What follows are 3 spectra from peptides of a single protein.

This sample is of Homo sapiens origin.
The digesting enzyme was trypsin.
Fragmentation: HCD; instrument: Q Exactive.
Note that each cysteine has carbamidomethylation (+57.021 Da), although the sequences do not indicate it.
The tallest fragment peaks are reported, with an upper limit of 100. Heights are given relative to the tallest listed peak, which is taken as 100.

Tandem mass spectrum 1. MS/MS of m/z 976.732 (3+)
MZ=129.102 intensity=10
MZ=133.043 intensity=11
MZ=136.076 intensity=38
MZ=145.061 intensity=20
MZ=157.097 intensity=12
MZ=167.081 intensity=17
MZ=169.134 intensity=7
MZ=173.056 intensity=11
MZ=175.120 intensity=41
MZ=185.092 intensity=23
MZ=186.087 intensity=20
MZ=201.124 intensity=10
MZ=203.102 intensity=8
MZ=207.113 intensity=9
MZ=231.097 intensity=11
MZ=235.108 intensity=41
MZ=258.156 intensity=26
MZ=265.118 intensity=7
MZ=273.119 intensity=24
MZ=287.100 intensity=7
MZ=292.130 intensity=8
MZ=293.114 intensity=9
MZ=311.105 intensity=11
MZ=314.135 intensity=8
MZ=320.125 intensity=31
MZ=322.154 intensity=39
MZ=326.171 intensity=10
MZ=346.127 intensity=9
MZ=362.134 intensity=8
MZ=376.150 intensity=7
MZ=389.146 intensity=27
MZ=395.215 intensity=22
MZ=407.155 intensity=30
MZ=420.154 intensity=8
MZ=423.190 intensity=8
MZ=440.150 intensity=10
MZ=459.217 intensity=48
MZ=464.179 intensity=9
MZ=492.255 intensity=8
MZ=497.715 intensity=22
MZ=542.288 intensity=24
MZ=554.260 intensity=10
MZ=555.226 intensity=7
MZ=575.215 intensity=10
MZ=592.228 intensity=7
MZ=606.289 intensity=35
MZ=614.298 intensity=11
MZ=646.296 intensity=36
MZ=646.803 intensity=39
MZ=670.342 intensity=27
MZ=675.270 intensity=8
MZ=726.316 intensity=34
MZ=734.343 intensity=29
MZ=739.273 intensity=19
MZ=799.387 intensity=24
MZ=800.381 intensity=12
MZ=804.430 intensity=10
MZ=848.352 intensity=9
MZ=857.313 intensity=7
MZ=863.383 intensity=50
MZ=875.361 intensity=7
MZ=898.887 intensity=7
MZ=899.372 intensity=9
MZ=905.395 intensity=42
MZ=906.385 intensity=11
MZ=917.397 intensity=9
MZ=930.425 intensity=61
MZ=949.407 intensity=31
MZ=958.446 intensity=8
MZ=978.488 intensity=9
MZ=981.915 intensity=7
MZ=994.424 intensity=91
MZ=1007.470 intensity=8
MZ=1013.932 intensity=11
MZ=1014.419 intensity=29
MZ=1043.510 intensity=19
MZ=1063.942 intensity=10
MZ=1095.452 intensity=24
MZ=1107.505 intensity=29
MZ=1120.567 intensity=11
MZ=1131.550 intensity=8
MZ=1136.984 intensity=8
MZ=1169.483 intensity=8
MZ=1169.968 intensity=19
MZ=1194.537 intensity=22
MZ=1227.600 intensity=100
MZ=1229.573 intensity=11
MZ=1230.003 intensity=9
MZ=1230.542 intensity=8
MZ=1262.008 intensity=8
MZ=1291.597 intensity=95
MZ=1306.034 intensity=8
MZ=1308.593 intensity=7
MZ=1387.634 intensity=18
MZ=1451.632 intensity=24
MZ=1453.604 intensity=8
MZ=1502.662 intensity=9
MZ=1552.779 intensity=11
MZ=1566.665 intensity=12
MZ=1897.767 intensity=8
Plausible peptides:
1. GDFSGQM[Oxidation]YETTEDCPSIMEQFHM[Oxidation]R (prob. 0.99)
Fragment ions: y10-CH4SO at 1227.600, y10 at 1291.597, y7 at 994.424, y7-CH4SO at 930.425, y6 at 863.383, y3 at 459.217, y1 at 175.120, internal FS at 235.108, y2 at 322.154, y10²⁺ iso1 at 646.803, imm. Y at 136.076, y10²⁺ at 646.296, y4 at 606.289, y11²⁺ at 726.316, y15²⁺ at 949.407, b3 at 320.125, b4 at 407.155, y5 at 734.343, y8 at 1107.505, y5-CH4SO at 670.342, b4-H2O at 389.146, y2-CH4SO at 258.156, internal SGQ at 273.119, y4-CH4SO at 542.288, y11 at 1451.632, y17²⁺ at 1095.452, y6-CH4SO at 799.387, internal PS at 185.092, y9 at 1194.537, y7²⁺ at 497.715, y3-CH4SO at 395.215, a2 at 145.061, internal GQ at 186.087, b7 at 739.273, y8-CH4SO at 1043.510, y11-CH4SO at 1387.634, internal PS-H2O at 167.081, internal PS-CO at 157.097, y12 at 1566.665, y10-CH4SO²⁺ at 614.298, imm. C(cam) at 133.043, internal M[Oxidation]Y at 311.105, y16²⁺ at 1013.932, internal ET at 231.097, b2 at 173.056, b6-NH3 at 575.215, internal M[Oxidation]YE at 440.150, internal SI at 201.124, y8²⁺ at 554.260, internal YE at 293.114, y15-CH4SO²⁺ at 917.397, y13²⁺ at 848.352, internal FS-CO at 207.113, b5 at 464.179, y12-CH4SO at 1502.662, internal TED at 346.127, y15 at 1897.767, b7-CH4SO at 675.270, internal SGQM[Oxidation] at 420.154, internal TT at 203.102, a3 at 292.130, y6-H2O²⁺ at 423.190, b11-CH4SO at 1169.483, y16-CH4SO²⁺ at 981.915, b6 at 592.228, y14²⁺ at 898.887, internal YE-CO at 265.118

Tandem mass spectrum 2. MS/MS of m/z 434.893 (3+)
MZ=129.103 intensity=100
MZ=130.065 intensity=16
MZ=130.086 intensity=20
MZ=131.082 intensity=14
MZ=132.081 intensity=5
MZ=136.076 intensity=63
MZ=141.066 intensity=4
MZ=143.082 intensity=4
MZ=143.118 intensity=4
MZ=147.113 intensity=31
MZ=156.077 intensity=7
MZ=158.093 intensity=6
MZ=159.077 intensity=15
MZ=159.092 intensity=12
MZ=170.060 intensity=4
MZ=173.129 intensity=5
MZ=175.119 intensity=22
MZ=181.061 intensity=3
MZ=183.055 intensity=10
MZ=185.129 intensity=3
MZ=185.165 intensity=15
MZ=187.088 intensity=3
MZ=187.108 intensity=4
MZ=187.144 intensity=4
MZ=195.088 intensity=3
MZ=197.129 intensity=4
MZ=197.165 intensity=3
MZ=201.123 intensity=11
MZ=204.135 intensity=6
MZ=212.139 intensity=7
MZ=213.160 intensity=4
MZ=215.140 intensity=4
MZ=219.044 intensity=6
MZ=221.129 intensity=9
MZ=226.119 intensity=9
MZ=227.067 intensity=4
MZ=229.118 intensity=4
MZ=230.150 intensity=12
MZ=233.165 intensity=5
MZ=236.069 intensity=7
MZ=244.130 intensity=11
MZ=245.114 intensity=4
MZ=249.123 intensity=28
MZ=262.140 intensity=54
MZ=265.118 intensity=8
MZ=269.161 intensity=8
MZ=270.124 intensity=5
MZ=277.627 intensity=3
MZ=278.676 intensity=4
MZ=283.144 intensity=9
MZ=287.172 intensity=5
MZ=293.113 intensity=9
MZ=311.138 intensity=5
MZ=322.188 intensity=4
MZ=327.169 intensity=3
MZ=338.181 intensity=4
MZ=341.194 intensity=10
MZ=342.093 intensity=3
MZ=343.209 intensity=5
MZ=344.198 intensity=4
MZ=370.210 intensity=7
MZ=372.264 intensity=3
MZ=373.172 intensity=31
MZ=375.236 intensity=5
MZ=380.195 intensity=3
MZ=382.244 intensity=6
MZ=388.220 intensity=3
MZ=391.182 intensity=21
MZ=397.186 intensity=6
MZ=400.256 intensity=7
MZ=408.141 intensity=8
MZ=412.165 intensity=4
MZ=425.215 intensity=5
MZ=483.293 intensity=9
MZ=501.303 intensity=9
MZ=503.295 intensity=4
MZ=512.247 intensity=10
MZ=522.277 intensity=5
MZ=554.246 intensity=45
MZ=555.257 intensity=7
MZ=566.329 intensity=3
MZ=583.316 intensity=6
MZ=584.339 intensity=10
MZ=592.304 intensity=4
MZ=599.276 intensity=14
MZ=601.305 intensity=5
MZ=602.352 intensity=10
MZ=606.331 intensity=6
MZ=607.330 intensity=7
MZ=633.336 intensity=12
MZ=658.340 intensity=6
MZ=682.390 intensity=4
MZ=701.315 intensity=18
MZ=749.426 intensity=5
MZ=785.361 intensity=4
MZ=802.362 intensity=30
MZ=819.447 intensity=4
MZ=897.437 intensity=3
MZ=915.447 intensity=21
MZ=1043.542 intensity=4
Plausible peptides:
1. TGTKITFYEDK (prob. 0.99)
Fragment ions: y1-H2O at 129.103, imm. Y at 136.076, y2 at 262.140, y4 at 554.246, y1 at 147.113, y3-H2O at 373.172, y6 at 802.362, internal TF at 249.123, y7 at 915.447, y3 at 391.182, y1-NH3 at 130.086, y5 at 701.315, b2 at 159.077, a2 at 131.082, internal TK at 230.150, y2-H2O at 244.130, b6 at 602.352, b6-H2O at 584.339, b5-H2O at 483.293, b5 at 501.303, internal YE at 293.113, internal TF-CO at 221.129, internal FY-CO at 283.144, internal YED at 408.141, internal YE-CO at 265.118, internal GTK-H2O at 269.161, internal TK-H2O at 212.139, b4-H2O at 370.210, internal GTKI at 400.256, b7 at 749.426, internal GTK at 287.172, internal FY at 311.138, y10²⁺ at 601.305, y8²⁺ at 522.277, internal IT-CO at 187.144, y2-NH3 at 245.114, y8 at 1043.542, b2-H2O at 141.066, y10-H2O²⁺ at 592.304, internal IT-H2O at 197.129, internal IT at 215.140, y4²⁺ at 277.627, b4 at 388.220, y3-H2O²⁺ at 187.088, y7-H2O at 897.437

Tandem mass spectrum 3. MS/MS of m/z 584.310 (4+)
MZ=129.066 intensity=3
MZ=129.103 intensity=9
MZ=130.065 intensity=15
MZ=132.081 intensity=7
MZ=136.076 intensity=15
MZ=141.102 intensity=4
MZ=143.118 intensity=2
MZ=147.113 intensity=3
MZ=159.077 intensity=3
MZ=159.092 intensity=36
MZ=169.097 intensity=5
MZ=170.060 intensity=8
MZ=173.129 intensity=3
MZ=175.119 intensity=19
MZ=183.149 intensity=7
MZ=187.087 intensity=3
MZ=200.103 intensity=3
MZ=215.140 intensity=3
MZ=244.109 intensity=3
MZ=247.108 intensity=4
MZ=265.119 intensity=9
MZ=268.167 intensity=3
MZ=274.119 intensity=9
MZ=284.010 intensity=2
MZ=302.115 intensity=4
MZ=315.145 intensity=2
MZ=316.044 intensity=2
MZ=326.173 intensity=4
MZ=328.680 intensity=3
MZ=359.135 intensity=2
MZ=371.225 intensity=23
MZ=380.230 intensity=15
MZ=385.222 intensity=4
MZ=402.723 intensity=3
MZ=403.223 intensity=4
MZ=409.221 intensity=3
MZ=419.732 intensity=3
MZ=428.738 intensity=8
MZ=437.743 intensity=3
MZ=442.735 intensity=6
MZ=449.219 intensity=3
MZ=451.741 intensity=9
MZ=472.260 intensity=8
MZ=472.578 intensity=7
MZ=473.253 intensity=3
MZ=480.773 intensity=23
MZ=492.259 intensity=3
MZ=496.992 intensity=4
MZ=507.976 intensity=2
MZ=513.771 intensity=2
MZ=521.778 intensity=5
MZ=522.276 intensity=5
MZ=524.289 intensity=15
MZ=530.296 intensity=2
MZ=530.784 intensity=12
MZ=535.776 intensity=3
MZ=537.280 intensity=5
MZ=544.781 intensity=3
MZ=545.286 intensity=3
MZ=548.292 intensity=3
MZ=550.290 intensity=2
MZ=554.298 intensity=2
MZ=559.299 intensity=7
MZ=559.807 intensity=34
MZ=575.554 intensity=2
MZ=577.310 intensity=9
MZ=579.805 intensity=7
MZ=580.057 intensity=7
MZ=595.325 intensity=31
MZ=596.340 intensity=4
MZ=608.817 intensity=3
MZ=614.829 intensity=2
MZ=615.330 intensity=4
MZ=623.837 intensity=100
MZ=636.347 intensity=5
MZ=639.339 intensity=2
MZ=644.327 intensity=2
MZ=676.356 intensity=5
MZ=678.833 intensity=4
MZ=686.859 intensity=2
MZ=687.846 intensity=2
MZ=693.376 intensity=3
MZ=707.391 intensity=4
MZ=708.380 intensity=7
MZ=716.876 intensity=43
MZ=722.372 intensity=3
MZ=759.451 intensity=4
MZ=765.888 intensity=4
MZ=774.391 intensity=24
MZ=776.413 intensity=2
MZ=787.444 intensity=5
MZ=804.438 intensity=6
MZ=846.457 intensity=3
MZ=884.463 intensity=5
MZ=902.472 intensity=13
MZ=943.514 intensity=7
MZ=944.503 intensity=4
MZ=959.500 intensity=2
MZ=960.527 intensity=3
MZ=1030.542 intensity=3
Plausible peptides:
1. EYRKPIDWGAASPAVQSFRR (prob. 0.99)
Fragment ions: y12²⁺ at 623.837, y13²⁺ at 716.876, imm. W at 159.092, y10²⁺ at 559.807, y11²⁺ at 595.325, y14²⁺ at 774.391, y8²⁺ at 480.773, y1 at 175.119, y9²⁺ at 524.289, imm. Y at 136.076, b7 at 902.472, b7²⁺ at 451.741, internal DW-CO at 274.119, b4 at 577.310, a2 at 265.119, y8-NH3²⁺ at 472.260, precursor-H2O⁴⁺ at 579.805, b4-H2O at 559.299, y17²⁺ at 943.514, precursor-NH3⁴⁺ at 580.057, b7-H2O²⁺ at 442.735, b6 at 787.444, b7-H2O at 884.463, internal PA at 169.097, y5-NH3 at 676.356, y12-NH3²⁺ at 615.330, internal PID at 326.173, b12-H2O²⁺ at 678.833, internal DW at 302.115, internal PA-CO at 141.102, b6-H2O²⁺ at 385.222, a6 at 759.451, internal GA at 129.066, y4-NH3 at 548.292, b3 at 449.219, b5-H2O²⁺ at 328.680, b8-H2O²⁺ at 535.776, internal GAA at 200.103, y8 at 960.527, b8²⁺ iso1 at 545.286, internal AS at 159.077, y5 at 693.376, b8²⁺ at 544.781, y9-NH3 at 1030.542, internal WG at 244.109, y7-NH3 at 846.457, internal PAV at 268.167, b10²⁺ at 608.817, b12²⁺ at 687.846, y12-H2O²⁺ at 614.829, internal WGA at 315.145, b11²⁺ at 644.327, internal DWG at 359.135

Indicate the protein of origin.
Gamma-crystallin S (CRYGS, P22914).

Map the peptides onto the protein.
TGTKITFYEDK (4-14), GDFSGQMYETTEDCPSIMEQFHMR (102-125), EYRKPIDWGAASPAVQSFRR (156-175).

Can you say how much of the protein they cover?
31% of the sequence (55 out of 178 residues).